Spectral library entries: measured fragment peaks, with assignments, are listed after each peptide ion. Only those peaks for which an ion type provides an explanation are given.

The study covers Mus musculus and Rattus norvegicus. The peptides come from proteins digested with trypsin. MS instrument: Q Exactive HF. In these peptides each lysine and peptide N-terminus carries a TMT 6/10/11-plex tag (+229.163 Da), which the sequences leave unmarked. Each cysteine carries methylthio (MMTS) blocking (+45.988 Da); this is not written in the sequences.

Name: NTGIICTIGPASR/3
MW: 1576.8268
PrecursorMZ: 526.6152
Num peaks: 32
141.101 7 PA-CO internal
155.081 15 GP internal
158.092 11 y1-NH3
159.075 7 TG internal
169.096 6 PA internal
175.118 17 y1
207.112 9 y4-NH3^2
226.117 6 GPA internal
230.169 34 tag ion
245.123 6 y2-NH3
262.150 6 y2
316.216 6 a1
333.186 7 y3
344.211 19 b1
413.211 8 y4-NH3
417.264 11 a2
430.240 41 y4
445.258 19 b2
470.231 10 y5-NH3
474.285 9 a3
484.269 5 b3-H2O
487.260 90 y5
502.279 95 b3
587.368 37 a4
600.343 29 y6
615.363 100 b4
701.388 10 y7
728.452 20 b5
850.387 25 y8
877.443 12 b6
960.481 13 b7-H2O
978.494 9 b7
Assignment confidence: 99%

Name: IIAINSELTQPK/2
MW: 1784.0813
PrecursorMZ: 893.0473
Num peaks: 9
230.169 100 tag ion
315.256 23 a1
343.253 23 b1
376.273 17 y1
456.335 18 b2
473.325 28 y2
527.373 22 b3
640.454 5 b4
1258.717 7 y9
Assignment confidence: 99%